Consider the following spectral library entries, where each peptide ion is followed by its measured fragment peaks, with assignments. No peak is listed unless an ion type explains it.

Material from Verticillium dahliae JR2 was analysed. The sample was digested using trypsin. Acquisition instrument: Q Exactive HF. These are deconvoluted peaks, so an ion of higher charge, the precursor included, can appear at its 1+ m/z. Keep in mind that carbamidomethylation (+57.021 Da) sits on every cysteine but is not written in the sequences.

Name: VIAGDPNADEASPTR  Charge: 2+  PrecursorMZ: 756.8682
<peaks>
[1057.492,999] <y10>
[1300.575,410] <y13>
[185.165,394] <a2>
[213.160,250] <b2>
[1229.537,125] <y12>
[660.332,114] <y6>
[775.361,114] <y7>
[960.429,72] <y9>
[846.403,69] <y8>
[531.291,58] <y5>
[1172.508,56] <y11>
[373.219,55] <y3>
[460.250,53] <y4>
[284.196,48] <b3>
[212.103,36] <int. PN>
[244.092,32] <int. AGD>
[456.243,30] <b5>
[357.178,28] <int. IAGD>
[398.168,16] <int. DPNA>
[1040.466,16] <y10-NH3>
[283.140,16] <int. PNA>
[185.129,16] <int. IA>
[642.290,15] <y13-NH3²⁺>
[356.193,11] <y3-NH3>
[520.740,11] <y10-NH3²⁺>
[175.120,11] <y1>
</peaks>
Estimated confidence: high

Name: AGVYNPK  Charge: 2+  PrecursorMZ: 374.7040
<peaks>
[244.166,999] <y2>
[129.103,725] <y1-H2O>
[72.082,676] <Imm-V>
[84.082,417] <Imm-K-NH3>
[521.273,372] <y4>
[70.066,271] <Imm-P>
[147.113,195] <y1>
[358.209,190] <y3>
[226.155,185] <y2-H2O>
[129.067,157] <b2>
[136.076,155] <Imm-Y>
[101.072,155] <a2>
[130.087,124] <y1-NH3>
[677.358,122] <y6>
[341.184,97] <y3-NH3>
[278.115,88] <int. YN>
[620.339,41] <y5>
[212.103,38] <int. NP>
[228.135,30] <b3>
[200.141,27] <a3>
[377.185,21] <int. VYN>
[157.097,20] <int. GV>
</peaks>
Estimated confidence: high

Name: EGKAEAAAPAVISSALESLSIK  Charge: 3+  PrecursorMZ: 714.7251
<peaks>
[1034.576,999] <y10>
[896.448,556] <b10>
[728.359,525] <b8>
[1147.658,427] <y11>
[947.539,414] <y9>
[995.519,377] <b11>
[789.470,353] <y7>
[860.504,245] <y8>
[710.344,185] <b8-H2O>
[169.097,181] <int. AP>
[347.228,175] <y3>
[547.344,173] <y5>
[676.387,165] <y6>
[268.165,165] <int. PAV>
[977.512,114] <b11-H2O>
[498.259,75] <b11²⁺>
[878.433,72] <b10-H2O>
[147.113,66] <y1>
[657.315,63] <b7>
[460.311,62] <y4>
[413.207,57] <b9²⁺>
[639.300,53] <b7-H2O>
[201.124,48] <int. IS>
[568.274,46] <b6-H2O>
[386.203,45] <b4>
[448.728,39] <b10²⁺>
[359.195,38] <int. ISSA>
[515.245,37] <b5>
[183.112,36] <int. IS-H2O>
[201.086,32] <int. AE>
</peaks>
Estimated confidence: high

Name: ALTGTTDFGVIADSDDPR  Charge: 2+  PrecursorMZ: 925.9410
<peaks>
[272.172,999] <y2>
[1044.498,169] <y10>
[888.406,162] <y8>
[775.320,109] <y7>
[1191.563,94] <y11>
[1407.635,85] <y13>
[1306.601,73] <y12>
[589.257,70] <y5>
[157.133,56] <a2>
[175.119,55] <y1>
[185.128,49] <b2>
[987.478,48] <y9>
[704.282,45] <y6>
[1565.715,38] <y15>
[255.145,28] <y2-NH3>
[242.114,27] <int. TGT-H2O>
[159.077,24] <int. TG>
[1508.688,20] <y14>
[286.176,19] <b3>
[325.188,17] <b4-H2O>
[387.200,16] <y3>
[527.285,16] <b6-H2O>
[426.235,15] <b5-H2O>
[254.159,14] <y2-H2O>
[213.160,13] <int. VI>
[642.305,13] <b7-H2O>
[1666.764,13] <y16>
[660.318,13] <b7>
[945.469,13] <b10-H2O>
[260.125,13] <int. TGT>
[789.376,12] <b8-H2O>
</peaks>
Estimated confidence: high

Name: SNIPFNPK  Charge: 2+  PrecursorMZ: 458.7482
<peaks>
[202.082,999] <b2>
[602.330,679] <y5>
[359.171,285] <int. PFN>
[86.097,229] <Imm-L/I>
[244.166,201] <y2>
[358.209,149] <y3>
[185.056,106] <b2-NH3>
[70.066,93] <Imm-P>
[505.276,86] <y4>
[245.129,81] <int. PF>
[174.087,73] <a2>
[129.103,61] <y1-H2O>
[147.112,57] <y1>
[341.185,51] <y3-NH3>
[715.416,48] <y6>
[301.667,45] <y5²⁺>
[84.081,36] <Imm-K-NH3>
[315.165,31] <b3>
[226.155,28] <y2-H2O>
[130.086,15] <y1-NH3>
[287.171,15] <a3>
[120.081,14] <Imm-F>
[585.301,12] <y5-NH3>
[184.071,12] <b2-H2O>
[217.135,11] <int. PF-CO>
</peaks>
Estimated confidence: high